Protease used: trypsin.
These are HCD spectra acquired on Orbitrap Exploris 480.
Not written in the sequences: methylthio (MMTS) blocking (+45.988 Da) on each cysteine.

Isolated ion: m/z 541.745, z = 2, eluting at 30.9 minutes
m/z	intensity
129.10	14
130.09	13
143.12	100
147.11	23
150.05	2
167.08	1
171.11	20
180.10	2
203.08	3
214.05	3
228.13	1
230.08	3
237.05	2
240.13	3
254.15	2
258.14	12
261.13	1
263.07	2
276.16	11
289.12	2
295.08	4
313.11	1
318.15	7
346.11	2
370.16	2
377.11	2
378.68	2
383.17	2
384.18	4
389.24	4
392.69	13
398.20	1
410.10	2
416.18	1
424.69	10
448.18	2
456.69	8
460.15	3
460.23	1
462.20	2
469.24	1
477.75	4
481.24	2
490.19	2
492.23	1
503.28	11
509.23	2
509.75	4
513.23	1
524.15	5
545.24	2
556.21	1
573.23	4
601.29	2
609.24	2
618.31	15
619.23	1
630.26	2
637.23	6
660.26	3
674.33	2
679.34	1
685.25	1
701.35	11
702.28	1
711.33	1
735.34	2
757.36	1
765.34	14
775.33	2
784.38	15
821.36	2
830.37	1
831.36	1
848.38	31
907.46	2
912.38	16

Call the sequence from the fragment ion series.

Neutral mass 1081.475 Da (precursor m/z 541.745, 2+).

y series, C-terminal residue first, counted from water plus a proton (19.018):
y1 147.11: +128.09 = K
y2 276.16: +129.05 = E
y3 389.24: +113.08 = L/I
y4 503.28: +114.04 = N
y5 618.31: +115.03 = D
y6 765.34: +147.03 = M(+15.99)
y7 912.38: +147.04 = M(+15.99)
Intact peptide (MH+) less the final y ion: 170.10 = perhaps A + V, or G + L/I (order unknown)

With a proton (1.007) as the starting point, the b ladder from the N-terminus reads:
b2 171.11: +170.10 = perhaps A + V, or G + L/I (order unknown)
b3 318.15: +147.04 = M(+15.99)

From these steps alone: <gap 170.10>M[Oxidation]M[Oxidation]DNLEK. Leu and Ile weigh the same, so both are written L.

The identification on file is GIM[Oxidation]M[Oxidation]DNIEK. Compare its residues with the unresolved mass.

170.10 Da is GI, whose residues add up to 170.106.
Total: 1081.478 Da calculated, 1081.475 Da from the precursor.

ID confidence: 0.99
Interpreted peaks: 129.10 (y1-H2O), 130.09 (y1-NH3), 143.12 (a2), 147.11 (y1), 171.11 (b2), 228.13 (int. NI), 230.08 (int. DN), 254.15 (b3-CH4SO), 258.14 (y2-H2O), 261.13 (int. IM[Oxidation]), 263.07 (int. M[Oxidation]D), 276.16 (y2), 295.08 (int. M[Oxidation]M[Oxidation]), 318.15 (b3), 377.11 (int. M[Oxidation]DN), 383.17 (y6²⁺), 389.24 (y3), 410.10 (int. M[Oxidation]M[Oxidation]D), 424.69 (y7-CH4SO²⁺), 448.18 (y7-NH3²⁺), 456.69 (y7²⁺), 481.24 (y8-CH4SO²⁺), 490.19 (int. M[Oxidation]DNI), 503.28 (y4), 509.75 (prec-CH4SO²⁺), 513.23 (y8²⁺), 524.15 (int. M[Oxidation]M[Oxidation]DN), 601.29 (y5-NH3), 618.31 (y5), 630.26 (b6-CH4SO), 701.35 (y6-CH4SO), 765.34 (y6), 848.38 (y7-CH4SO), 912.38 (y7)